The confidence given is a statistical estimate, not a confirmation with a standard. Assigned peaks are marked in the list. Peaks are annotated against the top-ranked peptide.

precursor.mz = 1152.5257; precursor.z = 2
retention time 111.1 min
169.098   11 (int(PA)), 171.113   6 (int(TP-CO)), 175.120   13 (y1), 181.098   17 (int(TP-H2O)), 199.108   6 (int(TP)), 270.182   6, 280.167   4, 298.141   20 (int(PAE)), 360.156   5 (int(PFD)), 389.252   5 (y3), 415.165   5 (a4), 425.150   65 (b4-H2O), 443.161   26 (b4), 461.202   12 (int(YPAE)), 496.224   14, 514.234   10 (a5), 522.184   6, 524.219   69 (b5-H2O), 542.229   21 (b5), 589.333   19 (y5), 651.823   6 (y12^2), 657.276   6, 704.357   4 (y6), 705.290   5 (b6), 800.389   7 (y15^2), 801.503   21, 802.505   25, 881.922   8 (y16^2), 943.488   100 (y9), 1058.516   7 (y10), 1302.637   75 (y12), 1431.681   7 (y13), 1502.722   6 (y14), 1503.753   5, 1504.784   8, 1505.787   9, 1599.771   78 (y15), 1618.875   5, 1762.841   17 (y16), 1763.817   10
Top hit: C[Pyro-carbamidomethyl]TPTVYPAEPFDPAADAETLR
Estimated probability: 70%
Other candidates: other [30%]

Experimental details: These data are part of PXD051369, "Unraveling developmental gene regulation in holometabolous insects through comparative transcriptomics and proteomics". Sample origin: Bombyx mori. Sample details: material: whole animal; time: pupa, day 3 post-pupation; stage: pupa. Peptides were produced with trypsin as the protease. For these measurements the instrument was Orbitrap Exploris 480 and fragmentation was done by HCD.